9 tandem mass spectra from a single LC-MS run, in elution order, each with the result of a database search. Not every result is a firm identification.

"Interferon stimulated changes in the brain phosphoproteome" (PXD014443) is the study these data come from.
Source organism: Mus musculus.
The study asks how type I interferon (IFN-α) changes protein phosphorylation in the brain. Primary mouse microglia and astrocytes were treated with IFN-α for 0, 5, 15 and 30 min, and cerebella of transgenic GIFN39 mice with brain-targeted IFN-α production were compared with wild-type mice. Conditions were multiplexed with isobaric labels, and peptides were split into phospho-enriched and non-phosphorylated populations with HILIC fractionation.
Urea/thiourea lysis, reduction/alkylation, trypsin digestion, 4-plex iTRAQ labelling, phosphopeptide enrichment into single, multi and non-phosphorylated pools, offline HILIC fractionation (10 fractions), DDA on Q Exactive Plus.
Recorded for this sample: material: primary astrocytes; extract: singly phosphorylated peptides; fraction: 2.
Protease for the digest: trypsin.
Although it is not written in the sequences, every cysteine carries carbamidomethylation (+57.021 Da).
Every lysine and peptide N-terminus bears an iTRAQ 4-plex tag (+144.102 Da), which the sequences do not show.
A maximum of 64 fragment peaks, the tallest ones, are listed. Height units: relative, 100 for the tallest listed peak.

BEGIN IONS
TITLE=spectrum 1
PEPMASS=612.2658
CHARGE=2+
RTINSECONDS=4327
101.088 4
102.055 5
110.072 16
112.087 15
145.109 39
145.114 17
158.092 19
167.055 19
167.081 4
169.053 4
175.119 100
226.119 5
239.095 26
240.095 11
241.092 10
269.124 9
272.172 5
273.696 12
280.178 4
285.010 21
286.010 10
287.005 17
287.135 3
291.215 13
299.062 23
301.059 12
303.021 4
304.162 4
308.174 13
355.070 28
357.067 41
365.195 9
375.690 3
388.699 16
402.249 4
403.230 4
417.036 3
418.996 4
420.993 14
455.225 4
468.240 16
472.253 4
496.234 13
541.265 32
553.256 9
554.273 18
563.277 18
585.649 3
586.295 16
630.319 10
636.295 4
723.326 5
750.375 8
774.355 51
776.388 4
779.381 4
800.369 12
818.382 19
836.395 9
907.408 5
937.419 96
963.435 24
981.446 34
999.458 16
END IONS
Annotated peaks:
* 175.119 = y1 +R
* 304.162 = y2 +E
* 403.230 = y3 +V
* 308.174 = b1 +Y
* 365.195 = b2 +G
* 496.234 = b3 +M
* 553.256 = b4 +G
* 158.092 = y1-NH3
* 287.135 = y2-NH3
* 472.253 = y4-H3PO4
* 630.319 = y6-H3PO4
* 818.382 = y8-H3PO4
* 636.295 = b5-H2O
* 723.326 = b6-H3PO4
* 280.178 = a1
* 468.240 = a3
* 563.277 = p-H3PO4(2+)
* 102.055 = imm E
* 112.087 = imm R-NH3
* 145.109 = tag ion
Peptide call: YGMGTS[Phospho]VER (more likely than not, 80%) or YGMGT[Phospho]SVER (less likely, 15%)
These differ only in where the modification sits.
Protein's organism: Mus musculus

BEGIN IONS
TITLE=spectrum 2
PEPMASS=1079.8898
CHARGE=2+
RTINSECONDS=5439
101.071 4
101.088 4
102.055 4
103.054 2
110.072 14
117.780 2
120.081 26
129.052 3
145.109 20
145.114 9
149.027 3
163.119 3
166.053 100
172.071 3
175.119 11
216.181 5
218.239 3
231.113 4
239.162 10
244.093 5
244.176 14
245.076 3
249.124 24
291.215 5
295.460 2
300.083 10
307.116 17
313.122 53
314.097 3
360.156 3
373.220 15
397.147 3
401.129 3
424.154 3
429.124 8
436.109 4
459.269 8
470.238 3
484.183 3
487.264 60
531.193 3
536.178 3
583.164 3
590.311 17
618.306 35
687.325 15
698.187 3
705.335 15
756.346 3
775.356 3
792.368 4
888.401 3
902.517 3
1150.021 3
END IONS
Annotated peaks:
* 166.053 = y1 +M[Oxidation]
* 313.122 = y2 +F
* 244.176 = b1 +V
* 373.220 = b2 +E
* 487.264 = b3 +N
* 618.306 = b4 +M
* 705.335 = b5 +S
* 792.368 = b6 +S
* 249.124 = y2-CH4SO
* 424.154 = y3-H2O
* 470.238 = b3-NH3
* 687.325 = b5-H2O
* 888.401 = b7-H2O
* 216.181 = a1
* 459.269 = a3
* 590.311 = a4
* 172.071 = internal GN
* 244.093 = internal EN
* 245.076 = internal DE
* 101.071 = imm Q
* 102.055 = imm E
* 120.081 = imm F
* 145.109 = tag ion
Peptide call: VENMSSNQDGNDS[Phospho]DEFM[Oxidation] (highly likely, 95%)
Protein's organism: Mus musculus

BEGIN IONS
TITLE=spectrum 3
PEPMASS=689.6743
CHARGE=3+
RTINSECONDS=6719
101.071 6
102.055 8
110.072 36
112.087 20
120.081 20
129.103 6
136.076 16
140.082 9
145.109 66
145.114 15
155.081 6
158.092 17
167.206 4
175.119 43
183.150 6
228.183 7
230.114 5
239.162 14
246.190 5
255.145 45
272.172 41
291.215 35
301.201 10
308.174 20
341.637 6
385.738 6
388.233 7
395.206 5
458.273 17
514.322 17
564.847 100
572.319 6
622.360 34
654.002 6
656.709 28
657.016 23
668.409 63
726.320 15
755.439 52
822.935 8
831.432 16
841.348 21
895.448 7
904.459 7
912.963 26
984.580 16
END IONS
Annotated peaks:
* 175.119 = y1 +R
* 272.172 = y2 +P
* 458.273 = y4 +SV
* 668.409 = y6 +PL
* 755.439 = y7 +S
* 514.322 = y8(2+) +K
* 564.847 = y9(2+) +T
* 622.360 = y10(2+) +D
* 308.174 = b1 +Y
* 395.206 = b2 +S
* 158.092 = y1-NH3
* 255.145 = y2-NH3
* 831.432 = y14-H3PO4(2+)
* 726.320 = b5-H3PO4
* 841.348 = b6-H3PO4
* 657.016 = p-H3PO4(3+)
* 112.087 = imm R-NH3
* 120.081 = imm F
* 136.076 = imm Y
* 145.109 = tag ion
Peptide call: YSFS[Phospho]DDTKSPLSVPR (highly likely, 95%)
Protein's organism: Mus musculus

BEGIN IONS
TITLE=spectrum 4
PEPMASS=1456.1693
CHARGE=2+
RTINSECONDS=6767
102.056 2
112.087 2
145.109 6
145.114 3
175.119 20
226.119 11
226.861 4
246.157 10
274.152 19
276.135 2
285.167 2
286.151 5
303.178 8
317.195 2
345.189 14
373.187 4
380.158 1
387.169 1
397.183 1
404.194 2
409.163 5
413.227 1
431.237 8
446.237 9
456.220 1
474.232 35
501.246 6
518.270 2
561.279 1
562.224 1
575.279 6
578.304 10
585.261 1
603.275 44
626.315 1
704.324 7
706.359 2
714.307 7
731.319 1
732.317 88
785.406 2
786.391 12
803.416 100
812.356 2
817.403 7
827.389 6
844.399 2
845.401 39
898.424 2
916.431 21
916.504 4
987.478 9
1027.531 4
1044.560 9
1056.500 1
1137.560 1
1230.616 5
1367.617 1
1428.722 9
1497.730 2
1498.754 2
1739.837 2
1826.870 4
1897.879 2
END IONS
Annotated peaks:
* 175.119 = y1 +R
* 303.178 = y2 +Q
* 431.237 = y3 +Q
* 578.304 = y4 +F
* 706.359 = y5 +Q
* 803.416 = y6 +P
* 916.504 = y7 +I
* 1044.560 = y8 +Q
* 1230.616 = y10 +GE
* 1428.722 = y12 +PT
* 274.152 = b1 +E
* 345.189 = b2 +A
* 474.232 = b3 +E
* 603.275 = b4 +E
* 732.317 = b5 +E
* 845.401 = b6 +L
* 916.431 = b7 +A
* 987.478 = b8 +A
* 285.167 = y2-H2O
* 286.151 = y2-NH3
* 413.227 = y3-H2O
* 561.279 = y4-NH3
* 786.391 = y6-NH3
* 1027.531 = y8-NH3
* 1739.837 = y16-H3PO4
* 1826.870 = y17-H3PO4
* 456.220 = b3-H2O
* 585.261 = b4-H2O
* 714.307 = b5-H2O
* 827.389 = b6-H2O
* 898.424 = b7-H2O
* 1056.500 = b9-H2O
* 246.157 = a1
* 317.195 = a2
* 446.237 = a3
* 575.279 = a4
* 704.324 = a5
* 817.403 = a6
* 226.119 = internal PQ
* 276.135 = internal QF
* 373.187 = internal PQF
* 404.194 = internal QFQ
* 501.246 = internal PQFQ
* 626.315 = internal PTGEQI
* 102.056 = imm E
* 112.087 = imm R-NH3
* 145.109 = tag ion
Peptide call: EAEEELAASGGQS[Phospho]PTGEQIPQFQQR (more likely than not, 80%) or EAEEELAAS[Phospho]GGQSPTGEQIPQFQQR (less likely, 15%)
These differ only in where the modification sits.
Protein's organism: Mus musculus

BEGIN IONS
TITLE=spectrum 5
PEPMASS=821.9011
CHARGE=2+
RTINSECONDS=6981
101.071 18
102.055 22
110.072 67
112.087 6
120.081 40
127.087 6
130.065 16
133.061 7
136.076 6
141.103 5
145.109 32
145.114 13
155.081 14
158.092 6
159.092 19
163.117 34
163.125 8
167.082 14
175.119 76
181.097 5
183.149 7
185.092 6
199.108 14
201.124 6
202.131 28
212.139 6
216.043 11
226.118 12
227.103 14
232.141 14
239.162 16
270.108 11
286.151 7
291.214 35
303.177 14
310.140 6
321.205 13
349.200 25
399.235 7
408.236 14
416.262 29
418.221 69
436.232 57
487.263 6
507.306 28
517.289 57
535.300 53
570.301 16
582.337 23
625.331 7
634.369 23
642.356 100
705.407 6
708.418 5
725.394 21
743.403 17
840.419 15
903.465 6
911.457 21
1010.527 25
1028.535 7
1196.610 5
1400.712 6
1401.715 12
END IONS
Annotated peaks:
* 175.119 = y1 +R
* 303.177 = y2 +Q
* 416.262 = y3 +L
* 642.356 = y5 +PE
* 202.131 = b1 +G
* 349.200 = b2 +F
* 436.232 = b3 +S
* 535.300 = b4 +V
* 634.369 = b5 +V
* 705.407 = b6 +A
* 158.092 = y1-NH3
* 286.151 = y2-NH3
* 399.235 = y3-NH3
* 625.331 = y5-NH3
* 725.394 = y6-H3PO4
* 840.419 = y7-H3PO4
* 911.457 = y8-H3PO4
* 1010.527 = y9-H3PO4
* 418.221 = b3-H2O
* 517.289 = b4-H2O
* 903.465 = b8-H3PO4
* 321.205 = a2
* 408.236 = a3
* 507.306 = a4
* 199.108 = internal PE-CO
* 227.103 = internal PE
* 101.071 = imm Q
* 102.055 = imm E
* 112.087 = imm R-NH3
* 120.081 = imm F
* 145.109 = tag ion
Peptide call: GFSVVADT[Phospho]PELQR (almost certain, 99%)
Protein's organism: Mus musculus

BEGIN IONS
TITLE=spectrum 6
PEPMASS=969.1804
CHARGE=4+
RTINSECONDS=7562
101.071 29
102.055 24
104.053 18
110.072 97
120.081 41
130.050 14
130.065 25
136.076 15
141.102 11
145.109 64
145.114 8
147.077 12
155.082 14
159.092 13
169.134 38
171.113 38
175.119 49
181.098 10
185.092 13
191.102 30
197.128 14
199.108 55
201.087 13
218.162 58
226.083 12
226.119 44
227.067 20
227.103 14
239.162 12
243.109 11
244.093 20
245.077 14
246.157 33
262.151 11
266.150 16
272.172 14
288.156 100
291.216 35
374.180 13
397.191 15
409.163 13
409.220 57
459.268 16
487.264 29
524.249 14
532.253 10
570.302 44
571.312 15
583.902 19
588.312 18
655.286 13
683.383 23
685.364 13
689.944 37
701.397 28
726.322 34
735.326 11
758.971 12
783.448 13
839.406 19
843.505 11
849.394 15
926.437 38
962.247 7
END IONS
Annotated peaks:
* 175.119 = y1 +R
* 262.151 = y2 +S
* 409.220 = y3 +F
* 524.249 = y4 +D
* 655.286 = y5 +M
* 726.322 = y6 +A
* 839.406 = y7 +L
* 926.437 = y8 +S
* 532.253 = y9(2+) +H
* 246.157 = b1 +T
* 685.364 = b5
* 218.162 = a1
* 101.071 = imm Q
* 102.055 = imm E
* 104.053 = imm M
* 110.072 = imm H
* 120.081 = imm F
* 145.109 = tag ion
Peptide call: TPVQDHRS[Phospho]EQSSMSIEFGQESPEHSLAMDFSR (less likely, 25%) or TPVQDHRSEQSS[Phospho]MSIEFGQESPEHSLAMDFSR (less likely, 15%) or TPVQDHRSEQS[Phospho]SMSIEFGQESPEHSLAMDFSR (less likely, 15%) or TPVQDHRSEQSSMS[Phospho]IEFGQESPEHSLAMDFSR (less likely, 15%) or something unlisted (less likely, 30%)
These differ only in where the modification sits.

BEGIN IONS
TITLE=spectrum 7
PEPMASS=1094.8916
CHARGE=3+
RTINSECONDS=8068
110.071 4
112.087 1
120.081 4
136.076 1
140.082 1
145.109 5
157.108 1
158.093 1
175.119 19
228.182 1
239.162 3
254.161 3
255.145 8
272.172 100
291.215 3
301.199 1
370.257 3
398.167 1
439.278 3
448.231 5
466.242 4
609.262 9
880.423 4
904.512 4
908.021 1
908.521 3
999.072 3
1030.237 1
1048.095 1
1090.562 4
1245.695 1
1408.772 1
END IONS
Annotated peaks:
* 175.119 = y1 +R
* 272.172 = y2 +P
* 880.423 = y10
* 1090.562 = y12 +PL
* 466.242 = b3 +SFS
* 157.108 = y1-H2O
* 158.093 = y1-NH3
* 254.161 = y2-H2O
* 255.145 = y2-NH3
* 448.231 = b3-H2O
* 904.512 = b6-H3PO4
* 908.021 = b13-H3PO4(2+)
* 370.257 = internal PK
* 398.167 = internal PGAGD
* 112.087 = imm R-NH3
* 120.081 = imm F
* 145.109 = tag ion
Peptide call: SFSPKS[Phospho]PLELGEKLS[Phospho]PLPGGPGAGDPR (more likely than not, 80%) or SFS[Phospho]PKSPLELGEKLS[Phospho]PLPGGPGAGDPR (less likely, 5%)
These differ only in where the modification sits.
Protein's organism: Mus musculus

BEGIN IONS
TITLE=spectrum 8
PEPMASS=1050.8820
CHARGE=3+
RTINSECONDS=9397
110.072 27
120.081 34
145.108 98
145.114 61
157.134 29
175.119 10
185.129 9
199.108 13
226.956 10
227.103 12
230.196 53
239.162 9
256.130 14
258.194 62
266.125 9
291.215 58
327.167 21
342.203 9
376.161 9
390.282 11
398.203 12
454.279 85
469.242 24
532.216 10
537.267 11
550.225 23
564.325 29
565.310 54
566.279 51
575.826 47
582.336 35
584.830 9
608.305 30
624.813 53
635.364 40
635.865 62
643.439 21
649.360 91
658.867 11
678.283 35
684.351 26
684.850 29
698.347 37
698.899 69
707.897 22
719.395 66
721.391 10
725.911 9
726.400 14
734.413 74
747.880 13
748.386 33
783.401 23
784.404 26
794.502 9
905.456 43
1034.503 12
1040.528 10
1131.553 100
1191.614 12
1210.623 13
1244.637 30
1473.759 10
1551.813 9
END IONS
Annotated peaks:
* 291.215 = y1 +K
* 454.279 = y2 +Y
* 582.336 = y3 +Q
* 719.395 = y4 +H
* 905.456 = y6 +GE
* 1034.503 = y7 +E
* 1131.553 = y8 +P
* 566.279 = y8(2+)
* 1244.637 = y9 +L
* 258.194 = b1 +L
* 624.813 = b9(2+)
* 698.347 = b10(2+) +F
* 747.880 = b11(2+) +V
* 783.401 = b12(2+) +A
* 564.325 = y3-H2O
* 565.310 = y3-NH3
* 794.502 = b6-H3PO4
* 575.826 = b9-H3PO4(2+)
* 649.360 = b10-H3PO4(2+)
* 698.899 = b11-H3PO4(2+)
* 734.413 = b12-H3PO4(2+)
* 230.196 = a1
* 157.134 = internal AI-CO
* 185.129 = internal AI
* 199.108 = internal PE-CO
* 227.103 = internal PE
* 266.125 = internal HQ
* 342.203 = internal ILD
* 376.161 = internal NNF
* 550.225 = internal PEGEH
* 678.283 = internal PEGEHQ
* 110.072 = imm H
* 120.081 = imm F
* 145.108 = tag ion
Peptide call: LPLTRS[Phospho]QNNFVAILDLPEGEHQYK (about even, 50%) or LPLT[Phospho]RSQNNFVAILDLPEGEHQYK (about even, 50%)
These differ only in where the modification sits.
Protein's organism: Mus musculus

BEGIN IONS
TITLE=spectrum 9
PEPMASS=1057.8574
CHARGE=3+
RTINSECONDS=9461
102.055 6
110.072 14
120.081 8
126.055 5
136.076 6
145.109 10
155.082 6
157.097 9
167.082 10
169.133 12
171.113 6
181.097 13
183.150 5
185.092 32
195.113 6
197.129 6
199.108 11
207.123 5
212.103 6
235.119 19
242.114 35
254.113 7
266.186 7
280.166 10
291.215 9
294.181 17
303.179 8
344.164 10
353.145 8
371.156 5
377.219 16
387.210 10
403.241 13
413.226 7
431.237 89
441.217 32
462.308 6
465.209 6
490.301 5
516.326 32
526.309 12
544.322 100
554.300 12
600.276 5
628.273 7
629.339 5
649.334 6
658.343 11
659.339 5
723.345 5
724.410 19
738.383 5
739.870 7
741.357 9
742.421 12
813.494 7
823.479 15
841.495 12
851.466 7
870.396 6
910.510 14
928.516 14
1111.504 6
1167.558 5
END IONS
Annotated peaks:
* 303.179 = b2 +GT
* 431.237 = b3 +Q
* 544.322 = b4 +L
* 742.421 = b6 +PT
* 841.495 = b7 +V
* 928.516 = b8 +S
* 185.092 = y2-H3PO4
* 242.114 = y3-H3PO4
* 371.156 = y4-H3PO4
* 1111.504 = y10-H3PO4
* 413.226 = b3-H2O
* 526.309 = b4-H2O
* 724.410 = b6-H2O
* 823.479 = b7-H2O
* 910.510 = b8-H2O
* 403.241 = a3
* 516.326 = a4
* 813.494 = a7
* 169.133 = internal PV-CO
* 171.113 = internal PT-CO
* 181.097 = internal PT-H2O
* 195.113 = internal PP
* 197.129 = internal PV
* 199.108 = internal PT
* 207.123 = internal PH-CO
* 235.119 = internal PH
* 294.181 = internal PPV
* 344.164 = internal PVM[Oxidation]
* 441.217 = internal PPVM[Oxidation]
* 465.209 = internal PHTE
* 554.300 = internal PPVM[Oxidation]I
* 628.273 = internal PHTEY
* 741.357 = internal PHTEYI
* 102.055 = imm E
* 110.072 = imm H
* 136.076 = imm Y
* 145.109 = tag ion
Peptide call: GTQLPTVSPSPPVM[Oxidation]IPTVPHTEYIEGS[Phospho]P (more likely than not, 75%) or GTQLPTVSPS[Phospho]PPVM[Oxidation]IPTVPHTEYIEGSP (less likely, 10%) or something unlisted (less likely, 15%)
These differ only in where the modification sits.
Protein's organism: Mus musculus